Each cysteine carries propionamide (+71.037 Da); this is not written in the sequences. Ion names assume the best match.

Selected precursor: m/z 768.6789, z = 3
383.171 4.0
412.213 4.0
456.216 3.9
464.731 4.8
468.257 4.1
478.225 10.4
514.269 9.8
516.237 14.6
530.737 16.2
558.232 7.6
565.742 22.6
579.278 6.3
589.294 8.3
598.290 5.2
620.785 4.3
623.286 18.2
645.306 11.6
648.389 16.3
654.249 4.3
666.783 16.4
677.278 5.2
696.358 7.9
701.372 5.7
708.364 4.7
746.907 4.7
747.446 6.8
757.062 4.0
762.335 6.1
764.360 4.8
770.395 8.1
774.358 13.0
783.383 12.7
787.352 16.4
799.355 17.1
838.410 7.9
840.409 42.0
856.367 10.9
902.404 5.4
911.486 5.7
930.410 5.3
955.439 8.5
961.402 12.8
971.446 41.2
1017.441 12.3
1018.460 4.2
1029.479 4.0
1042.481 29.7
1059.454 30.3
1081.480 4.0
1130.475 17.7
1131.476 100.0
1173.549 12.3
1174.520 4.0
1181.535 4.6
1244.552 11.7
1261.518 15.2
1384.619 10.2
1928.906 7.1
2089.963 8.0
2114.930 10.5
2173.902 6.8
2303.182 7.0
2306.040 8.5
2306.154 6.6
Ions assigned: 383.171 = b4, 565.742 = b11++, 579.278 = y5-H2O, 666.783 = b13++, 696.358 = y6, 762.335 = precursor-H2O+++, 783.383 = y7, 799.355 = b8, 840.409 = y8, 930.410 = b9, 971.446 = y9, 1042.481 = y10, 1059.454 = b10, 1130.475 = b11, 1131.476 = b11 13C, 1173.549 = y11, 1244.552 = y12, 1261.518 = b12
Interpretation: ASSHSTDLMEAMAMGSVEASYK with an M+1 precursor
Probability correct: 0.90
Also possible: none in contention
Monoisotopic mass: 2301.9916 Da | Intensity explained: 52% | Measured neutral mass: 2303.015 Da (M+1 peak)
Likely interfering peptide: SWHNVYCVINNQEMGFYK, charge 3, m/z 768.35; its peaks: 514.269 = y4, 645.306 = y5, 787.352 = b6, 902.404 = y7, 961.402 = b7

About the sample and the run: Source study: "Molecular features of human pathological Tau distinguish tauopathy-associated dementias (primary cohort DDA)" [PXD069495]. The sample comes from Homo sapiens. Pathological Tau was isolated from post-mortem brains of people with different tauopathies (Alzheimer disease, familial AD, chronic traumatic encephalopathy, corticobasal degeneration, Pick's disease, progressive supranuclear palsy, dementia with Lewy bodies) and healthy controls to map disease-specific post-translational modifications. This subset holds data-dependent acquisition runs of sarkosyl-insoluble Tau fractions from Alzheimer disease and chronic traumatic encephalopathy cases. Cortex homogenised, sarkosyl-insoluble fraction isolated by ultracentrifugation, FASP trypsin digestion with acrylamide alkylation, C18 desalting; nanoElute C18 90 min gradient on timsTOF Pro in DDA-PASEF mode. The sample: material: cerebral cortex; clinical group: Alzheimer disease; extract: sarkosyl-insoluble fraction. Enzyme used for proteolysis: trypsin. MS/MS acquired on timsTOF Pro.